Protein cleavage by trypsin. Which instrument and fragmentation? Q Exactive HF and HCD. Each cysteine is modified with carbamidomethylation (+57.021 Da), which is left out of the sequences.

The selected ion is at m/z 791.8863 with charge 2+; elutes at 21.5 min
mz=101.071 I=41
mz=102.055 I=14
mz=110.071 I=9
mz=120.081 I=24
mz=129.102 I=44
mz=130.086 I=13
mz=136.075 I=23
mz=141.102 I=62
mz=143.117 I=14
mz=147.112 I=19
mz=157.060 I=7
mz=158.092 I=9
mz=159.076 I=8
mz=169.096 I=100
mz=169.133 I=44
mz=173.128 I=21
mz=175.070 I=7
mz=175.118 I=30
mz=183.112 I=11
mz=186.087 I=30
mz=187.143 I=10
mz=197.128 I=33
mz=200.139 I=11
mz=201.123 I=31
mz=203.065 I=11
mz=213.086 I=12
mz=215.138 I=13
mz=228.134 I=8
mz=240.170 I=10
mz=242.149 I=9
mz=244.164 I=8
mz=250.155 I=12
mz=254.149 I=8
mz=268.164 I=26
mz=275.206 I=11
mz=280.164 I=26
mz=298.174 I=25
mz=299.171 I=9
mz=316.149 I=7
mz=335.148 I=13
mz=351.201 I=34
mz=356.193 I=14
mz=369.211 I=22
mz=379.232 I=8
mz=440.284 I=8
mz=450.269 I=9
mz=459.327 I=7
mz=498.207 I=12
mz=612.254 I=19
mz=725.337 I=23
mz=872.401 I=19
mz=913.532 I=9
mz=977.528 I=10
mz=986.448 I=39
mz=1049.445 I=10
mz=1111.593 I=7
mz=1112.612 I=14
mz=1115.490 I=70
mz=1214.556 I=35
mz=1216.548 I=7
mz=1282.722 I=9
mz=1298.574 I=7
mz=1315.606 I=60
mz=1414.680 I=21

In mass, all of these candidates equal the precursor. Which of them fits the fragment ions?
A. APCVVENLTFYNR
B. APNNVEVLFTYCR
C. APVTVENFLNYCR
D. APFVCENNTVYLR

(C)
Counting the matched b and y ions gives 3 for A, 5 for B, 14 for C and 3 for D.

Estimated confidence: 99%
Annotated peaks: [(102.055, "imm(E)"), (120.081, "imm(F)"), (136.075, "imm(Y)"), (141.102, "a(2)"), (158.092, "y(1)-NH3"), (169.096, "b(2)"), (169.133, "int PV-CO"), (173.128, "int VT-CO"), (175.118, "y(1)"), (183.112, "int VT-H2O"), (197.128, "int PV"), (200.139, "int LN-CO"), (201.123, "int VT"), (228.134, "int LN"), (240.170, "a(3)"), (250.155, "b(3)-H2O"), (268.164, "b(3)"), (280.164, "int PVT-H2O"), (298.174, "int PVT"), (335.148, "y(2)"), (351.201, "b(4)-H2O"), (369.211, "b(4)"), (450.269, "b(5)-H2O"), (498.207, "y(3)"), (612.254, "y(4)"), (725.337, "y(5)"), (872.401, "y(6)"), (986.448, "y(7)"), (1115.490, "y(8)"), (1214.556, "y(9)"), (1298.574, "y(10)-NH3"), (1315.606, "y(10)"), (1414.680, "y(11)")]